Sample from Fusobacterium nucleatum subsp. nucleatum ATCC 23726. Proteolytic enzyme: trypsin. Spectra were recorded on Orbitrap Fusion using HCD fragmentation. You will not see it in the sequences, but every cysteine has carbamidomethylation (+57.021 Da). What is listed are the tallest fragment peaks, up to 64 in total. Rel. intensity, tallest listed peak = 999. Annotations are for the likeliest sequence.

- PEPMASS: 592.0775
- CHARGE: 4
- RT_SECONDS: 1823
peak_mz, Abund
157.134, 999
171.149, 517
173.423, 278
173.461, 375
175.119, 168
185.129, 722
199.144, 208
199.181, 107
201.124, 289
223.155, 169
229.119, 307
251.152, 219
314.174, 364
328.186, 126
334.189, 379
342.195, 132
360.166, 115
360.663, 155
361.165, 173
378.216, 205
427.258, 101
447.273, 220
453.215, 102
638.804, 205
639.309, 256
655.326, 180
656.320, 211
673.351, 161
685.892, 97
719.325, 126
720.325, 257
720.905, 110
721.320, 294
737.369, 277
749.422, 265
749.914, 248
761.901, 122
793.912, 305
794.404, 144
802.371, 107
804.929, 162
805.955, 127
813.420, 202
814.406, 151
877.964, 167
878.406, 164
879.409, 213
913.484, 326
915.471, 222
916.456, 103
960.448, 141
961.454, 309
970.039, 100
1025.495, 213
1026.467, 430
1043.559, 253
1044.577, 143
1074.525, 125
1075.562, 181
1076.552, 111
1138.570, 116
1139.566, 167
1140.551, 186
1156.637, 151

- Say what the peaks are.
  {"y5": 673.351, "y6": 802.371, "y7": 915.471, "y8": 1043.559, "y9": 1156.637, "y12 2+": 720.905, "y13 2+": 749.422, "y15 2+": 877.964, "y16 2+": 913.484, "y17 2+": 970.039, "b2": 199.144, "b3": 314.174, "b4": 427.258, "y5-NH3": 656.320, "y14-NH3 2+": 804.929, "y19-NH3 2+": 1075.562, "a2": 171.149, "int. VDL": 328.186}

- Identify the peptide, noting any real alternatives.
    VVDLIAEQGANVIKLEHNQFK (very strong)

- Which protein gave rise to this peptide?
  threonine ammonia-lyase (ilvA, D5RDB3), residues 340 to 360.

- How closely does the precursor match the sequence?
  The calculated m/z equals 592.0773; accordingly, the error equals +0.3 ppm.

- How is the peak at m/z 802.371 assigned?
  The ion y6 accounts for m/z 802.371: the last 6 residues (EHNQFK), charge 1+.